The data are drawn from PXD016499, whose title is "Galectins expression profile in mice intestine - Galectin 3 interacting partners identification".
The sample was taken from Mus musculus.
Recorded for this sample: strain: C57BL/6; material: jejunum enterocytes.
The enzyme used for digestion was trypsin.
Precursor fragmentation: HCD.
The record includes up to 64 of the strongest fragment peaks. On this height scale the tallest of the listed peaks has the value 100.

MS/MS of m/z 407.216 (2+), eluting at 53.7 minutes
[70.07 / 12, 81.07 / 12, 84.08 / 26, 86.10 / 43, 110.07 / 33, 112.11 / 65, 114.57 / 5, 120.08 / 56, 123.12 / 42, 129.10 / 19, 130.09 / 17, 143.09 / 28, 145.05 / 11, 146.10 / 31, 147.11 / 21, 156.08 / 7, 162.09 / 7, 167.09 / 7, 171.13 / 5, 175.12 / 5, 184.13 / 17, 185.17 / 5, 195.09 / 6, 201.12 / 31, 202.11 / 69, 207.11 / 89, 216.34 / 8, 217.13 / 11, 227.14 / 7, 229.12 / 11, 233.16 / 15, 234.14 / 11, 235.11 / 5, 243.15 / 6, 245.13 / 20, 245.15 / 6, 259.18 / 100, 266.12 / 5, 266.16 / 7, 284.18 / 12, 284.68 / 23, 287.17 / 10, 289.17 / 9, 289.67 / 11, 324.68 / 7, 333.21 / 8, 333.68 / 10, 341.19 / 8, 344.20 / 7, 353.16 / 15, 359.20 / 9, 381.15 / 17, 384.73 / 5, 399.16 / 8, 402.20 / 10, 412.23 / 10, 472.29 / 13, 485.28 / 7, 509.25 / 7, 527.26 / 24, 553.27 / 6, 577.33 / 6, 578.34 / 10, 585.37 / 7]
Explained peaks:
y1 +K	147.11
y3 +GH	341.19
y4 +A	412.23
y5 +D	527.26
b2 +(+26)-FL	287.17
b3 +D	402.20
y1-18	129.10
y1-17	130.09
y2-18	266.16
y5-18	509.25
a1	146.10
a2	259.18
internal AGH	266.12
internal DAGH	381.15
Imm-K-17	84.08
Imm-L/I	86.10
Imm-H	110.07
Imm-F	120.08
Potential peptides:
- (+26)-FLDAGHK 0.30
Precursor neutral mass: 812.417 Da